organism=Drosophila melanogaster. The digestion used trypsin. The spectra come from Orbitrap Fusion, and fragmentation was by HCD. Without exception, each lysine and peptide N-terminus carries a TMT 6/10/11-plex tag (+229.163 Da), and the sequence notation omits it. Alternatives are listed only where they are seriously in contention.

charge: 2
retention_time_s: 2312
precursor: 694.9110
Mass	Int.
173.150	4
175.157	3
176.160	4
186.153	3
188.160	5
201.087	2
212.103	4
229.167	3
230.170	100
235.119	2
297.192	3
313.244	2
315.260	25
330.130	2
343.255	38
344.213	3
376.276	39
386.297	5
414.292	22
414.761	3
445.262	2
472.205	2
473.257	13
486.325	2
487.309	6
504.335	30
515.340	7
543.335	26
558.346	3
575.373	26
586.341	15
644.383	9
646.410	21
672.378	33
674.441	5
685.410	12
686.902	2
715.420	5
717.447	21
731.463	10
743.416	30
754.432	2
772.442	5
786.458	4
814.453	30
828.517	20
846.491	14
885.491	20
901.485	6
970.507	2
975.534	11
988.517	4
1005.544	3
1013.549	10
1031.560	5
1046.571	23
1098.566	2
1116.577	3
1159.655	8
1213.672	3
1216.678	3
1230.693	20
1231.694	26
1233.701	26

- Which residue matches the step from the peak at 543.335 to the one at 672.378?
  A gap of 129.043 fits glutamate (E), residue mass 129.043.

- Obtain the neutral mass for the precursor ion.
  Computed: 1387.807 Da. Method: (m/z − 1.00728) × 2.

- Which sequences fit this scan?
  #1 LAEEAAAQK	firm

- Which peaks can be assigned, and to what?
  * 376.276 = y1+
* 504.335 = y2+
* 575.373 = y3+
* 646.410 = y4+
* 717.447 = y5+
* 846.491 = y6+
* 975.534 = y7+
* 1046.571 = y8+
* 343.255 = b1+
* 414.292 = b2+
* 543.335 = b3+
* 672.378 = b4+
* 743.416 = b5+
* 814.453 = b6+
* 885.491 = b7+
* 1013.549 = b8+
* 486.325 = y2-H2O+
* 487.309 = y2-NH3+
* 558.346 = y3-NH3+
* 315.260 = a1+
* 386.297 = a2+
* 515.340 = a3+
* 644.383 = a4+
* 715.420 = a5+
* 786.458 = a6+
* 201.087 = int(AE)
* 330.130 = int(AEE)
* 230.170 = tag ion
Likely also present: NEIVSESQHPGGLQK, charge 3, m/z 694.39; its peaks: b2+ 473.257, b3+ 586.341, y4+ 674.441, b4+ 685.410, y5+ 731.463, b5+ 772.442, y6+ 828.517, b6+ 901.485, b7+ 988.517, b8+ 1116.577